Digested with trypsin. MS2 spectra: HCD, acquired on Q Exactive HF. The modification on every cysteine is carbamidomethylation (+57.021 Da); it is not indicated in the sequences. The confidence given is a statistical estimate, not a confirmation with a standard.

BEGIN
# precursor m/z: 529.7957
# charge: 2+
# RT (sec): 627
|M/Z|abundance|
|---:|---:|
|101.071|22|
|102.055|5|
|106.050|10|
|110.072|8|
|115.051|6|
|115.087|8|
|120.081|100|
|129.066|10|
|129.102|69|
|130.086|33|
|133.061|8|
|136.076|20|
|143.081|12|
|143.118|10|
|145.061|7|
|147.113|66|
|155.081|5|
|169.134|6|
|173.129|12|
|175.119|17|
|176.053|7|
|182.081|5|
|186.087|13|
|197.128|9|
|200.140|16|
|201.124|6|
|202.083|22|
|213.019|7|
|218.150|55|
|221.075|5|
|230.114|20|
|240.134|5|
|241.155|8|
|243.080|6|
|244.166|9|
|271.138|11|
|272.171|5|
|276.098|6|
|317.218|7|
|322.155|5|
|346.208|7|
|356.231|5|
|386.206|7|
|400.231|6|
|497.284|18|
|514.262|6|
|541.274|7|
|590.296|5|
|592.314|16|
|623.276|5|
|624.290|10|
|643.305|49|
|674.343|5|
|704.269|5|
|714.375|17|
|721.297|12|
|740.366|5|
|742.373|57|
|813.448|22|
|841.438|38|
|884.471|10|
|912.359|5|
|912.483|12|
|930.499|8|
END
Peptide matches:
- LRDEEVVAK 99%
Modifications: none
Matched intensity: 46%
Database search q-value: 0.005
Cleavage: one end was not made by the enzyme
Residues the ladder does not order: L1-E4
Interpreted peaks: {"y1-H2O": 129.102, "y1": 147.113, "b6": 742.373, "y2": 218.150, "b5": 643.305, "b7": 841.438, "y1-NH3": 130.086, "a7": 813.448, "a6": 714.375, "y2-H2O": 200.140, "b8": 912.483, "y3": 317.218, "y2-NH3": 201.124, "b4": 514.262, "imm. E": 102.055, "b5^2": 322.155}